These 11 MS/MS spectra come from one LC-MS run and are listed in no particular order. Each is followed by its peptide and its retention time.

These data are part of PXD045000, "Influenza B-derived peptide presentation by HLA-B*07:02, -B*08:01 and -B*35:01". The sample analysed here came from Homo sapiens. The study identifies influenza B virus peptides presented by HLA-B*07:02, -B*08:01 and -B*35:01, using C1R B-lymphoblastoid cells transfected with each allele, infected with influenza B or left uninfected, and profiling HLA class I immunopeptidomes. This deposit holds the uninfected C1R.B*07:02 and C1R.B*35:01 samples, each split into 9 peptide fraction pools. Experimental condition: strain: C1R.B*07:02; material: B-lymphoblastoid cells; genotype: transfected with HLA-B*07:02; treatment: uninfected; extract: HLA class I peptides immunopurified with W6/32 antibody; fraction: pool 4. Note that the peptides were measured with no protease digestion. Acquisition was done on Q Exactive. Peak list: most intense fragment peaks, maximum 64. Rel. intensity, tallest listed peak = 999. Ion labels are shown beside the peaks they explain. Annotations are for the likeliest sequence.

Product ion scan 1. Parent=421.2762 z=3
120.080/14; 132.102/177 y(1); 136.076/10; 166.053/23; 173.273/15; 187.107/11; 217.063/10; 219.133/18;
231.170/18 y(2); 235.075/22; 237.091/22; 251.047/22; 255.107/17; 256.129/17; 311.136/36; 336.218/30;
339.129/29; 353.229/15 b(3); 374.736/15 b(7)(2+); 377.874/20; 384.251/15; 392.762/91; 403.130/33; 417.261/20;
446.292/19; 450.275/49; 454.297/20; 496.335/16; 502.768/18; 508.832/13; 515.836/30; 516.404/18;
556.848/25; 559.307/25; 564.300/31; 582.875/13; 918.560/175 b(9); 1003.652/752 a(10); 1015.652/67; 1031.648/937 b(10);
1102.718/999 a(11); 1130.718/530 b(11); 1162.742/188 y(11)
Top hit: VPRPAARVALVL, near certain, 99%
Retention time: 40.3 min

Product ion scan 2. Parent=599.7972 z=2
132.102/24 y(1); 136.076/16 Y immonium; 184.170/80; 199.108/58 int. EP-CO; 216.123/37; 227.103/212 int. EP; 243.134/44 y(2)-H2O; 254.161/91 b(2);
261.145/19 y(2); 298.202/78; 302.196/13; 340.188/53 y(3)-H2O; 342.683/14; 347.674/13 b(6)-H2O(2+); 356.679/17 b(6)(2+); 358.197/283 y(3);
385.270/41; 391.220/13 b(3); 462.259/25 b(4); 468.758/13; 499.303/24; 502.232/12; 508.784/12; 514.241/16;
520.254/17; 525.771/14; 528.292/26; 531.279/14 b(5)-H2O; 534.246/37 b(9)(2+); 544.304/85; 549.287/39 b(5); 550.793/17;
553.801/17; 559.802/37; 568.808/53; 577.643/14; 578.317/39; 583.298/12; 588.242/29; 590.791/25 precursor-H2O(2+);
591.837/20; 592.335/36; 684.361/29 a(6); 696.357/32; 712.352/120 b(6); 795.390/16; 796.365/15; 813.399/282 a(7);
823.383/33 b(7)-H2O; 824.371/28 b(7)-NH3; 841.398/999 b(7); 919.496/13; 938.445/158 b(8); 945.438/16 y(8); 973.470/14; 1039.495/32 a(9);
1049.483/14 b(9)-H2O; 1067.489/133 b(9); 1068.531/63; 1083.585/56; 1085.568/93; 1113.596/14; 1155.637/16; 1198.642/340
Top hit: RPHASYEPEL, near certain, 99%
Retention time: 28.6 min

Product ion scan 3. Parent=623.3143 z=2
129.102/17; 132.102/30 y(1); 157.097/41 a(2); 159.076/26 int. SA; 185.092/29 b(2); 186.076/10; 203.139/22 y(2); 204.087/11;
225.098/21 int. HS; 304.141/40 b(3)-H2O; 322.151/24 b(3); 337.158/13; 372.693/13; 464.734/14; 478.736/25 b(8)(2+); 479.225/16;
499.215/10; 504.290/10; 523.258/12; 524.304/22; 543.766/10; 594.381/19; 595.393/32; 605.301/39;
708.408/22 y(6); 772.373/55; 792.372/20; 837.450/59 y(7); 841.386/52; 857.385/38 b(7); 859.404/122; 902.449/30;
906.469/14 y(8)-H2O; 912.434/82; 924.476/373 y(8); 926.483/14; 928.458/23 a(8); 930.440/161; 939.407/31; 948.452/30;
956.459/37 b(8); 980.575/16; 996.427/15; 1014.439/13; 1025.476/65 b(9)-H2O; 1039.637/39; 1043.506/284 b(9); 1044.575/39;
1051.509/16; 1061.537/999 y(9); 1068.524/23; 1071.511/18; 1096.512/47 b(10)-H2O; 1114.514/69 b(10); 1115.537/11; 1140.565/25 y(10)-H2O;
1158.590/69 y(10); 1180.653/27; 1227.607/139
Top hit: SPHSERYVSAL, near certain, 99%
Retention time: 27.5 min

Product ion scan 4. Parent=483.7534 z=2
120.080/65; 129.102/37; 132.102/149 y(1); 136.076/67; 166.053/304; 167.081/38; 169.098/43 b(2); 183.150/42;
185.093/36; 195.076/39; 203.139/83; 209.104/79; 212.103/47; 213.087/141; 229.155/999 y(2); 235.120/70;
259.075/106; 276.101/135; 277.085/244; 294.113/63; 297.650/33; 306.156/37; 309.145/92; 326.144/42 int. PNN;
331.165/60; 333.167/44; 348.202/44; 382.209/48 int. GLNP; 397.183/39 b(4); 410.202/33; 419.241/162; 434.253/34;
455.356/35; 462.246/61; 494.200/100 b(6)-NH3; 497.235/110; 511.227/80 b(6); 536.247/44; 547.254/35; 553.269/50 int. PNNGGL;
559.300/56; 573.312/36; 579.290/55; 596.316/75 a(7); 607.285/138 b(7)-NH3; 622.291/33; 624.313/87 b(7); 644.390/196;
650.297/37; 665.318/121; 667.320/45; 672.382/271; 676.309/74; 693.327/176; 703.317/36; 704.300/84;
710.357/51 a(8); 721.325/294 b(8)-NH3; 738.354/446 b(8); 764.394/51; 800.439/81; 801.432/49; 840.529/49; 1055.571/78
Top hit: APNNGGLNPL, near certain, 99%
Retention time: 44.6 min

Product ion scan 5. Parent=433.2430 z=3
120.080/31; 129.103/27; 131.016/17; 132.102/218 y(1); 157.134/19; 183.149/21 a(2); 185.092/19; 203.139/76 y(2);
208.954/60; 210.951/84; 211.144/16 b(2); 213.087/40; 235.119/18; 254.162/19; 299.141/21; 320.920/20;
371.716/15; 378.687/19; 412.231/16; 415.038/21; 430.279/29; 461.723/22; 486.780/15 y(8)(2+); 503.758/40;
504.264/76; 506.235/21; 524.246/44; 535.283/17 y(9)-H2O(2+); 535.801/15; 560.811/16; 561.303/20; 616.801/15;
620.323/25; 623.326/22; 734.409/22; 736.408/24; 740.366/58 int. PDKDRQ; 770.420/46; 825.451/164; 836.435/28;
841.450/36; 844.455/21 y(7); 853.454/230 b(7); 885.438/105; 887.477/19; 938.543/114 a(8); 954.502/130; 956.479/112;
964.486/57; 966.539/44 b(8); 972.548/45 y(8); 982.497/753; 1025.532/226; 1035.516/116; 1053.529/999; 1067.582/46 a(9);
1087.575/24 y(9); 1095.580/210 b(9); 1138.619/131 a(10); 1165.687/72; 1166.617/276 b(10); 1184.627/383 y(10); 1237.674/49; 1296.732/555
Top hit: IPDKDRQIEAL, near certain, 99%
Retention time: 31.6 min

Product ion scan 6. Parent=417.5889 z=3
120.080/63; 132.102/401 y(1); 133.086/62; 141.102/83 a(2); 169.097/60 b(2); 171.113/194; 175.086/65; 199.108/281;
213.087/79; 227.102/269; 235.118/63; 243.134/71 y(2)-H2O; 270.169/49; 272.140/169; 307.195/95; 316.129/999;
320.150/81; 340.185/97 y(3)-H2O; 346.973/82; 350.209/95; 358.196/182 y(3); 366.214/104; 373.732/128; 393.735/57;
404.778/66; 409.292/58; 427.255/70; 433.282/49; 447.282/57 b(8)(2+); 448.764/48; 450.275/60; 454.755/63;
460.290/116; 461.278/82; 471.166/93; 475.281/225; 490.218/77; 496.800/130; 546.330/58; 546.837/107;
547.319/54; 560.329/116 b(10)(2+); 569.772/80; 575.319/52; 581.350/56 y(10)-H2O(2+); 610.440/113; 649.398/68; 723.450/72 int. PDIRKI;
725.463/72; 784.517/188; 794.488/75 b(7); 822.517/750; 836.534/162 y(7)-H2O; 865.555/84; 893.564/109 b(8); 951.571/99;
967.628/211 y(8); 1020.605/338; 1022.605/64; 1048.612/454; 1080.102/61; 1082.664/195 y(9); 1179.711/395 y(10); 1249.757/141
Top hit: APDIRKIVPEL, near certain, 99%
Retention time: 52.6 min

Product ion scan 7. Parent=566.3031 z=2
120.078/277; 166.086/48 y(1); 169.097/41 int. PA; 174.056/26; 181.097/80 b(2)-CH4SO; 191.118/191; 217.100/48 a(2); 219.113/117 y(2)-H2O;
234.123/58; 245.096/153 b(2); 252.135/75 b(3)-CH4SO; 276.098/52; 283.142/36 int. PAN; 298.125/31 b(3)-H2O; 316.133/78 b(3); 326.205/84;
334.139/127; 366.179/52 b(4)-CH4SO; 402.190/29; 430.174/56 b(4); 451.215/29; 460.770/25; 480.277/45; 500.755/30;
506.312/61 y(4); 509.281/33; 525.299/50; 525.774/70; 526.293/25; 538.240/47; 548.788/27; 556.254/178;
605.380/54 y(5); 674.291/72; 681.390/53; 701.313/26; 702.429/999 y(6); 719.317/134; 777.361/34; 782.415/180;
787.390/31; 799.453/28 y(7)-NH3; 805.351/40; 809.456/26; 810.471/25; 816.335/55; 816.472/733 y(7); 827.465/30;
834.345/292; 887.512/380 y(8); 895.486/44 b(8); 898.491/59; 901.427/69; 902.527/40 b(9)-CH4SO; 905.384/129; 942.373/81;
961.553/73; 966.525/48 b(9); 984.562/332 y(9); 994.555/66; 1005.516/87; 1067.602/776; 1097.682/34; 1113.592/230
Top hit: M[Oxidation]PANPVRIAF, near certain, 99%
Retention time: 46.6 min

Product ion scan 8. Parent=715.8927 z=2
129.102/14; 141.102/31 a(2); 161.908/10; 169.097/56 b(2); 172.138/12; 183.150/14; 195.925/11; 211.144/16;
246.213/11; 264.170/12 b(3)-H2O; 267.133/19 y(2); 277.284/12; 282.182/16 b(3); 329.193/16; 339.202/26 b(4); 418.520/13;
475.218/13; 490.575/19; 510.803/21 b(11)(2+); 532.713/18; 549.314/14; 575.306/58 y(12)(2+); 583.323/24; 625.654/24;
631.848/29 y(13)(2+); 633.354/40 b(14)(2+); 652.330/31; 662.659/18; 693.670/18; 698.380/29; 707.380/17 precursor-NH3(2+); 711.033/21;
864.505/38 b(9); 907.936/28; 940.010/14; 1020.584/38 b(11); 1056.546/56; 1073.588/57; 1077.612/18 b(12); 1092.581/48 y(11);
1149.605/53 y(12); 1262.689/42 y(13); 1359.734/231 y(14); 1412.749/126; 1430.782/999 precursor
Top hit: APLGPSRGKGVGSTF, near certain, 99%
Retention time: 29.4 min

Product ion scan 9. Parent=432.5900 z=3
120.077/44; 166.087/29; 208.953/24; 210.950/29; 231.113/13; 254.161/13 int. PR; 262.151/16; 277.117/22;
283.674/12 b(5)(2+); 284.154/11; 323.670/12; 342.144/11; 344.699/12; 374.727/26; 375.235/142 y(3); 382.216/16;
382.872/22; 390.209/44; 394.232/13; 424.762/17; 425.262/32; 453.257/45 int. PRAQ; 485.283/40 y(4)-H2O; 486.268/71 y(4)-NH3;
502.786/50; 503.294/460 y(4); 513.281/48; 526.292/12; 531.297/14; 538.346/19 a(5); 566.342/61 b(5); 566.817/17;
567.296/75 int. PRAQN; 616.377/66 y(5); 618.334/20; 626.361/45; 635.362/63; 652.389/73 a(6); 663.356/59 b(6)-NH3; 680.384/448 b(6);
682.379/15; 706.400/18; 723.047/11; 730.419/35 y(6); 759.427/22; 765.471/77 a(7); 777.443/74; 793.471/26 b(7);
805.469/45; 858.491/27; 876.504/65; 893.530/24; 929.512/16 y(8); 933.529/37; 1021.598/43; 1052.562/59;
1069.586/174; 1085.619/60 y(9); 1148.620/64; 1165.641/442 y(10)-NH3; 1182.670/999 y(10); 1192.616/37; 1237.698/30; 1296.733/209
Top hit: LPRAQNIQSRL, near certain, 99%
Retention time: 29.9 min

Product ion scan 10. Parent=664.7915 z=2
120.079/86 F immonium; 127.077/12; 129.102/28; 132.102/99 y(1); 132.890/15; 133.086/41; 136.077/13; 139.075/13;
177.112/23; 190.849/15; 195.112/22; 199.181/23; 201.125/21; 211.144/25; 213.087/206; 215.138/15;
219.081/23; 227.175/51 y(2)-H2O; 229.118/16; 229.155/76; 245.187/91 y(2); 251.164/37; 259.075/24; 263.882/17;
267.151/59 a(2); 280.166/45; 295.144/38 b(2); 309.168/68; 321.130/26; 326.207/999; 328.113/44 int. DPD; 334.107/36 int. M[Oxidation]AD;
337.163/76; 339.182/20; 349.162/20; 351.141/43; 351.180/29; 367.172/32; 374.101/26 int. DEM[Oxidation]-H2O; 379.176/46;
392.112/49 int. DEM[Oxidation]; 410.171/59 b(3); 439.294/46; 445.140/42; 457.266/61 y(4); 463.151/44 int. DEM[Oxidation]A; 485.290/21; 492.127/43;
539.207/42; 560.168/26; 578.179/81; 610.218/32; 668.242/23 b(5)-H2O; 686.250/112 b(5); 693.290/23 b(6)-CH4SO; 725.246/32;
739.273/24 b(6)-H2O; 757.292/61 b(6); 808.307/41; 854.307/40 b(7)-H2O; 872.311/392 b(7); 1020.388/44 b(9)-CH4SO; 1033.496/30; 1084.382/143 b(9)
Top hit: FFDEM[Oxidation]ADPDLL, near certain, 99%
Retention time: 73.9 min

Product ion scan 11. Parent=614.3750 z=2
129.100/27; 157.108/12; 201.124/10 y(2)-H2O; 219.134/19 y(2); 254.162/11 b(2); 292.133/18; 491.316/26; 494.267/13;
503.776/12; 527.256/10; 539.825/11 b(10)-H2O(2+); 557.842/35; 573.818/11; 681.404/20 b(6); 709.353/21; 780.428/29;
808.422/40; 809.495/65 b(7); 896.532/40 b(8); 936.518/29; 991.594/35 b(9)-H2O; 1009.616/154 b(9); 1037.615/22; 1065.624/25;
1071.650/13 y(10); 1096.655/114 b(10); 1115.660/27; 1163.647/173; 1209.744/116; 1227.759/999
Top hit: RPLEGKKSLSL, near certain, 99%
Retention time: 24.9 min